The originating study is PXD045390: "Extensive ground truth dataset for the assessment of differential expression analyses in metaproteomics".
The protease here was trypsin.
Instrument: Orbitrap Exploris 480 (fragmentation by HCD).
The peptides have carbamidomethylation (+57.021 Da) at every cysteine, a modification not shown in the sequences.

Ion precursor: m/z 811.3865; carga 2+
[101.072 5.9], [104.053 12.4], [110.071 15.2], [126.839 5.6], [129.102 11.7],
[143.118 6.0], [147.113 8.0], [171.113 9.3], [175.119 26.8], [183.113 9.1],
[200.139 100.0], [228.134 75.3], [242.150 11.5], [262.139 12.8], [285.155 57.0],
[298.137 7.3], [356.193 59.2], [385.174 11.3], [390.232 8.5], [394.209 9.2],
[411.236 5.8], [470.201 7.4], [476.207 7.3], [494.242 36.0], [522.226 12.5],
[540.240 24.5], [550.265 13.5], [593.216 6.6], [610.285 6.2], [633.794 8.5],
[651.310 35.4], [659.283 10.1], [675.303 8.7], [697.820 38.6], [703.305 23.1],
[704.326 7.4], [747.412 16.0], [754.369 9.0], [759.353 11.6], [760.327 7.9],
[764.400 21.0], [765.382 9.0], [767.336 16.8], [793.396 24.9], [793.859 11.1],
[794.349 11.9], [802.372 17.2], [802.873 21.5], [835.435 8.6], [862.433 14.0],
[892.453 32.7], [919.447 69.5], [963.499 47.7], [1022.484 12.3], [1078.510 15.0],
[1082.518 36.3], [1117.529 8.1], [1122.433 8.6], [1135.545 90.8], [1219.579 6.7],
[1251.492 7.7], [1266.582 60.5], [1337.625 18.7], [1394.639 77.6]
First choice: NLGAMGDAGAITCKDK, probability 99%
Mods: only the fixed ones
Elemental formula: C65H112N20O24S2
Calculated mass: 1620.7600 Da
Order taken from the database: none
What each peak is: imm. M (104.053), y1-H2O (129.102), int. LG-CO (143.118), y1 (147.113), int. LG (171.113), a2 (200.139), b2 (228.134), int. LGA (242.150), y2 (262.139), b3 (285.155), b4 (356.193), y3 (390.232), b5-NH3 (470.201), y4 (550.265), y12++ (633.794), y5 (651.310), b7 (659.283), y14++ (697.820), y15++ (754.369), y6 (764.400), precursor-H2O++ (802.372), precursor-NH3++ (802.873), y7 (835.435), y8 (892.453), y9 (963.499), y10 (1078.510), y11-H2O (1117.529), y11 (1135.545), y12 (1266.582), y13 (1337.625), y14 (1394.639)